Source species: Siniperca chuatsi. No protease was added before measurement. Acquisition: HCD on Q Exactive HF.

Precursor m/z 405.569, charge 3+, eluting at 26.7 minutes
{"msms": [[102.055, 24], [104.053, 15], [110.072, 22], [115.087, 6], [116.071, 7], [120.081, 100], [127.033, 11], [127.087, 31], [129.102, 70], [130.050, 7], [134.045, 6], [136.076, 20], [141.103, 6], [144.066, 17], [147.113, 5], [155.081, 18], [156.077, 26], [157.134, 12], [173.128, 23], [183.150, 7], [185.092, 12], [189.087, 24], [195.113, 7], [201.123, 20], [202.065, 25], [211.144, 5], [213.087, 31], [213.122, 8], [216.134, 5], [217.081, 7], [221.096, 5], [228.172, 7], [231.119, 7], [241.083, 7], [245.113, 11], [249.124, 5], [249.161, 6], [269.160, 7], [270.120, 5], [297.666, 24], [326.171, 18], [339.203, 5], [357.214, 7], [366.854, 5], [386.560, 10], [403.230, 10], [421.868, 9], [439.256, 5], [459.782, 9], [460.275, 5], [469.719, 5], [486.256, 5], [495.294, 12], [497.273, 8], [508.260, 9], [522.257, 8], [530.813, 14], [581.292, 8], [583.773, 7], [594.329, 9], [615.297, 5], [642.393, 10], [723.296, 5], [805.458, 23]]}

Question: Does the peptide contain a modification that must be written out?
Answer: No modification to report.

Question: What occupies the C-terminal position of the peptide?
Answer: Glutamate [E].

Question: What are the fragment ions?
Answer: 245.113 y2, 642.393 y5, 805.458 y6, 403.230 y6++, 495.294 y8++, 530.813 y9++, 386.560 y10+++, 155.081 b2, 130.050 y1-H2O, 127.087 a2, 102.055 E immonium, 136.076 Y immonium

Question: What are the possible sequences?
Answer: GPAALYLRKPE, almost certain
Apparently also in the isolation window: KVEEEFPDLSKHNNHMA [z=5] - 221.096 y2, 228.172 b2, 357.214 b3, 486.256 b4, 615.297 b5, 723.296 y6